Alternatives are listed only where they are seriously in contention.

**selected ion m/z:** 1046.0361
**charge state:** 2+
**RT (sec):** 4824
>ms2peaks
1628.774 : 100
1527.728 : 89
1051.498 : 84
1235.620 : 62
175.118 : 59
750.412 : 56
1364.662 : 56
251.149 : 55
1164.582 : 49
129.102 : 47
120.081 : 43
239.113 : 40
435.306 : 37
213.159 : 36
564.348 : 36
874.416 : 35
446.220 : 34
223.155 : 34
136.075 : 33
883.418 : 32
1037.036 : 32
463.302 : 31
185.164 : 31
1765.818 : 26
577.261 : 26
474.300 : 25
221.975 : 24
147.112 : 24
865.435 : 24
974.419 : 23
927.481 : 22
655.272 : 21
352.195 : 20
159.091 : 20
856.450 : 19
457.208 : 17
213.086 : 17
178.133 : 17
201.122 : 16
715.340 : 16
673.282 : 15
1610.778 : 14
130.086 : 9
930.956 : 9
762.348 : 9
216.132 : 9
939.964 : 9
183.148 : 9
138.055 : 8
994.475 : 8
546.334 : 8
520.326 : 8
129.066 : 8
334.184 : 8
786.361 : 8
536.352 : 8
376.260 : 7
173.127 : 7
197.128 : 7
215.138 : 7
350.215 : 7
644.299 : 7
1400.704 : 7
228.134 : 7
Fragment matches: 175.118 y1 +R | 474.300 y4 +SLV | 750.412 y6 +FE | 865.435 y7 +D | 994.475 y8 +E | 1051.498 y9 +G | 1164.582 y10 +L | 1235.620 y11 +A | 1364.662 y12 +E | 1527.728 y13 +Y | 1628.774 y14 +T | 1765.818 y15 +H | 883.418 y15++ | 939.964 y16++ +L | 213.159 b2 +LV | 463.302 b4 +LH | 564.348 b5 +T | 856.450 b7 +YE | 927.481 b8 +A | 1610.778 y14-H2O | 874.416 y15-H2O++ | 930.956 y16-H2O++ | 546.334 b5-H2O | 185.164 a2 | 435.306 a4 | 536.352 a5 | 1037.036 prec-H2O++ | 173.127 int. SL-CO | 201.122 int. SL | 223.155 int. LH-CO | 239.113 int. HT | 251.149 int. LH | 334.184 int. LHT-H2O | 350.215 int. VLH | 352.195 int. LHT | 120.081 F immonium | 136.075 Y immonium
Sequence: LVLHTYEALGEDFESLVR - very strong
Modified residues: none | Monoisotopic mass: 2090.0684 Da | Share of listed intensity explained: 75% | Bonds covered: 13 of 17 | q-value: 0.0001 | Source protein: HAUS augmin-like complex subunit 4 (Haus4, Q8BFT2) | Residues: 322-339 | Organism: Mus musculus | Precursor neutral mass: 2090.058 Da

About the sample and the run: The sample is from Mus musculus. Sample details: material: male germ cells; fraction: fraction 3. For digestion, trypsin was used. Tandem mass spectra were obtained on Q Exactive HF by means of HCD fragmentation.